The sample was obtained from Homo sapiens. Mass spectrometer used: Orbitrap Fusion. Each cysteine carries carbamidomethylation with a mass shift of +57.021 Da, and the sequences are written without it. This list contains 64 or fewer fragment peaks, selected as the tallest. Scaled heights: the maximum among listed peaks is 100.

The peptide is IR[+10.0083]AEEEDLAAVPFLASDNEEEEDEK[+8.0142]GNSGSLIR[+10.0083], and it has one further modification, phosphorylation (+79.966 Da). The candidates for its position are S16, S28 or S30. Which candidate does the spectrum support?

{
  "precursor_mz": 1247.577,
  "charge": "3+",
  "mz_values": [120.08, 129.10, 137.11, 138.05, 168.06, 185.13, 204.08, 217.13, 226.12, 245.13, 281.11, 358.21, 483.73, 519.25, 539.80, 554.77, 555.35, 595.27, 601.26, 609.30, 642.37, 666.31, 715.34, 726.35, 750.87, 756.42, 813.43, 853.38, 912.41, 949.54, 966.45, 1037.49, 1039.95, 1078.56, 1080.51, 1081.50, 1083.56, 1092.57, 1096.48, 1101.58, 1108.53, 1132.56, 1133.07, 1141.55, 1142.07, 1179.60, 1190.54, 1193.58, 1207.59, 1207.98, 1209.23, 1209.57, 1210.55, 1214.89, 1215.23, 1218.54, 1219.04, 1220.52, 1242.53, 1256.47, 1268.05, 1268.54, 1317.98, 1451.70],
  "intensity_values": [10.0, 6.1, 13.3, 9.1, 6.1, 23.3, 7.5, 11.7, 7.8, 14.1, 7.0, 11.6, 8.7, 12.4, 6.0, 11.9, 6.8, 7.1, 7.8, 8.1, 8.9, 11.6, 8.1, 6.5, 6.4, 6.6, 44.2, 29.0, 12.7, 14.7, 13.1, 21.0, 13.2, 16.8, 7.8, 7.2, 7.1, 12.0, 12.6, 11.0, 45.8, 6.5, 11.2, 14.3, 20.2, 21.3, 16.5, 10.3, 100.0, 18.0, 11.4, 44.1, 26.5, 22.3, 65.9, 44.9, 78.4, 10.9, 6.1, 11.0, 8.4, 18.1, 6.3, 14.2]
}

Result: site S16, IR[+10.0083]AEEEDLAAVPFLAS[+79.9663]DNEEEEDEK[+8.0142]GNSGSLIR[+10.0083]. Ion(s) y8+ at 813.43, y9+ at 949.54 and y10+ at 1078.56: match for S16, no match for S28. Supporting ion data: y8+ at 813.43, y9+ at 949.54 and y10+ at 1078.56. Fit: S16, not S30.

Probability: 0.99
Peak labels: 1207.59 b11+, 1219.04 y21++, 1215.23 p-H3PO4+++ 13C, 1108.53 b10+, 1218.54 y22-H3PO4++, 813.43 y8+, 853.38 b7+, 185.13 y1+, 1214.89 p-H3PO4+++, 1179.60 a11+, 1037.49 b9+, 1268.54 y23-H3PO4++ 13C, 1078.56 y10+, 1190.54 b11-NH3+, 949.54 y9+, 1451.70 b13+, 245.13 internal-PF, 1039.95 y19-H3PO4++, 966.45 b8+, 912.41 y16++, 1096.48 b20-H3PO4++, 519.25 b9++, 554.77 b10++, 217.13 internal-PF-CO, 358.21 internal-PFL, 1193.58 y11+, 120.08 imm F, 642.37 y6+, 483.73 b8++, 1268.05 y23-H3PO4++, 609.30 b5+, 555.35 y5+, 756.42 y7+, 726.35 b13++, 539.80 y10++